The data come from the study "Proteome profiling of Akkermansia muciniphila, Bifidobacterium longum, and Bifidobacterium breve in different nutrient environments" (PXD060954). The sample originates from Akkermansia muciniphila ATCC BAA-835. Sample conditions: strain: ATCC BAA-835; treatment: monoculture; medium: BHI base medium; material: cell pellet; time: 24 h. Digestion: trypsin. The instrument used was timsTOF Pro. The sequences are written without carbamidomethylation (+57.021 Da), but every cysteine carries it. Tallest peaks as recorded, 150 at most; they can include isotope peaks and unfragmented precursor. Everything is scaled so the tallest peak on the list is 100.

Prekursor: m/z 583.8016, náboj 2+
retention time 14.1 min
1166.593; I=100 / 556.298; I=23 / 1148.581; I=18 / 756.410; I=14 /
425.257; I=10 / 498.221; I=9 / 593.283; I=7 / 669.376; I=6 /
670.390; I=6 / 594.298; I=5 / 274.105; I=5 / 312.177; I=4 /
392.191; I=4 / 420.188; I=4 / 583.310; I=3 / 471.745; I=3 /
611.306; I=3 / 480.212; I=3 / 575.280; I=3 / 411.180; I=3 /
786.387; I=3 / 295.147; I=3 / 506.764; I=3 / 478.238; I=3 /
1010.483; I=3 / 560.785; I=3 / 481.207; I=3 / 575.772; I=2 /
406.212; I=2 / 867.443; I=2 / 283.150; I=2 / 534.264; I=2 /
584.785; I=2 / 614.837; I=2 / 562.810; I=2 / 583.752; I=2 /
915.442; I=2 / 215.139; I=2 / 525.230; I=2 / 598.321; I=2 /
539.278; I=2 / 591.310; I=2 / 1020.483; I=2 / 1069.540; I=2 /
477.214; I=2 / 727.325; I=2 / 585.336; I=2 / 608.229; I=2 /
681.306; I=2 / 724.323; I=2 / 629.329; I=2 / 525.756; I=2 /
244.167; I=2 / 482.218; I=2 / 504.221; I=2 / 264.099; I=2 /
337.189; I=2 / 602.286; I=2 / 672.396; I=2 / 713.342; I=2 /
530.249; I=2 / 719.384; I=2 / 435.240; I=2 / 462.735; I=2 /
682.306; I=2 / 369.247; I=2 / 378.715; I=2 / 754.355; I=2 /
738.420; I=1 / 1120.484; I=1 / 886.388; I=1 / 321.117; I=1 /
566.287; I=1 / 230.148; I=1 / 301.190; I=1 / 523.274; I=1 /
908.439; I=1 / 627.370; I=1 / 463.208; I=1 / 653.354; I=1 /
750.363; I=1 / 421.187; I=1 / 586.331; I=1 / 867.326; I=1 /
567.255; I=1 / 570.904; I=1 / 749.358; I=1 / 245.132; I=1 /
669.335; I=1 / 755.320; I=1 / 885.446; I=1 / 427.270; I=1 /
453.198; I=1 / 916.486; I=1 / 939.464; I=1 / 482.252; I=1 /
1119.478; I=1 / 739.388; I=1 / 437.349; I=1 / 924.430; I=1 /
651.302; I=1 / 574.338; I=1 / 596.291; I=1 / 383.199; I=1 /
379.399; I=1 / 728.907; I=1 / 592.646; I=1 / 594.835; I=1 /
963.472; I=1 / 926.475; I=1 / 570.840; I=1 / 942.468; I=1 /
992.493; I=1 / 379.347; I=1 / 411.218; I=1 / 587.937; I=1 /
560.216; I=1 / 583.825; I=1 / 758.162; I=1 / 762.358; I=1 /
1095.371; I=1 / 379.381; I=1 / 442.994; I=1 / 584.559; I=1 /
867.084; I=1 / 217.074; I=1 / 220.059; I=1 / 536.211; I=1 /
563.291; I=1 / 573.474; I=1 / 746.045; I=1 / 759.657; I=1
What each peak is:
1166.593,precursor
556.298,y4
756.410,y6
425.257,y3
498.221,b5
593.283,b6-H2O
669.376,y5
312.177,y2
471.745,y8²⁺
611.306,b6
480.212,b5-H2O
575.280,precursor-NH3²⁺
411.180,b4
295.147,y2-NH3
867.443,y7-H2O
539.278,y4-NH3
724.323,b7-H2O
462.735,y8-H2O²⁺
378.715,y6²⁺
738.420,y6-H2O
885.446,y7
739.388,y6-NH3
942.468,y8
992.493,b9
Likeliest peptide: [Gln->pyro-Glu]-QIGESLMLHR, 0.99
PTMs: cyclisation to pyroglutamate on the N-terminus
Formula: C50H83N15O15S
Precursor mass error: -2.3 ppm
Precursor neutral mass: 1165.589 Da
Order taken from the database: Q1-I2